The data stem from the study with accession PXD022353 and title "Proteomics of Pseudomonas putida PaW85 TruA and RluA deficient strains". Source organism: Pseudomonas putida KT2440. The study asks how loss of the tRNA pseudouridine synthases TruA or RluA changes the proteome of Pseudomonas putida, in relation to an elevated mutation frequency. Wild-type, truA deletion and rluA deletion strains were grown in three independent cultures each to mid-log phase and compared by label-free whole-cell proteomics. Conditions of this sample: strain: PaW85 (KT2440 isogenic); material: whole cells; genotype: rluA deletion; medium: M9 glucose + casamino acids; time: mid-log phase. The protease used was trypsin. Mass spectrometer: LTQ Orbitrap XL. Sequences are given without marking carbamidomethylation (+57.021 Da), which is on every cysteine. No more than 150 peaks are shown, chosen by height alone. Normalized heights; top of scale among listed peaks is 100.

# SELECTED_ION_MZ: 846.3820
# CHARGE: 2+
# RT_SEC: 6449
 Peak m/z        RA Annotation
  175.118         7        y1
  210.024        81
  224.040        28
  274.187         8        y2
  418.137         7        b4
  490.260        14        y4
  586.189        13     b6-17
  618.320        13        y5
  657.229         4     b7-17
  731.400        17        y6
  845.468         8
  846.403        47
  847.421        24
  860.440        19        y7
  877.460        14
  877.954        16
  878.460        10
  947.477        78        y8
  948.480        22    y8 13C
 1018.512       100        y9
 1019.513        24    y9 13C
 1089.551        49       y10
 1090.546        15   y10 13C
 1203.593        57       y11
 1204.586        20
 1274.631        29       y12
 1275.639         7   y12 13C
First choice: AGECANAASELQSEVR
Match confidence: 0.99
Could also be: none
Precursor error: -5.1 ppm; Explained intensity: 66%; Bond coverage: 11 of 15; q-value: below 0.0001; From protein: DUF2383 domain-containing protein (PP_0797, Q88PQ1); Protein's organism: Pseudomonas putida